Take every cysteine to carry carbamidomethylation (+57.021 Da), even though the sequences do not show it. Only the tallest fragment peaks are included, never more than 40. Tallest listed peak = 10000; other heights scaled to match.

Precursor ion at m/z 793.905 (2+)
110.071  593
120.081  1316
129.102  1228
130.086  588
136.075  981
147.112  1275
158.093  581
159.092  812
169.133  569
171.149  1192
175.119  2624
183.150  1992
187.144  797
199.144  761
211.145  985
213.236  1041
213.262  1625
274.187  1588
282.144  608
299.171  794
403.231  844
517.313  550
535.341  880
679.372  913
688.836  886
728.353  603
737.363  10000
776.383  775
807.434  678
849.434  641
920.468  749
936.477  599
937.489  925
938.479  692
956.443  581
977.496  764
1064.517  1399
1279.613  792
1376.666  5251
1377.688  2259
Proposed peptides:
1. LPPSQSGPCLFEVR (confidence 99%)
Elemental formula: C70H111N19O21S
Calculated monoisotopic mass: 1585.7923 Da
Bonds covered: 9 of 13
From protein: Coiled-coil-helix-coiled-coil-helix domain-containing 10 (chchd10, Q6PBP6)
Position in protein: 95-108
Species: Danio rerio
Residues the ladder does not order: S4-Q5, P8-F11
Ions assigned: 175.119 = y1 | 274.187 = y2 | 403.231 = y3 | 920.468 = y7 | 977.496 = y8 | 1064.517 = y9 | 1279.613 = y11 | 1376.666 = y12 | 688.836 = y12++ | 737.363 = y13++ | 211.145 = b2 | 158.093 = y1-NH3 | 728.353 = y13-H2O++ | 183.150 = a2 | 282.144 = int(PPS) | 120.081 = immonium F

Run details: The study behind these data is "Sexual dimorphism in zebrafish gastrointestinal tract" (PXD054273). Sample organism: Danio rerio. Experimental condition: material: gastrointestinal tract. The enzyme used for digestion was trypsin. Instrument: Q Exactive HF; fragmentation: HCD.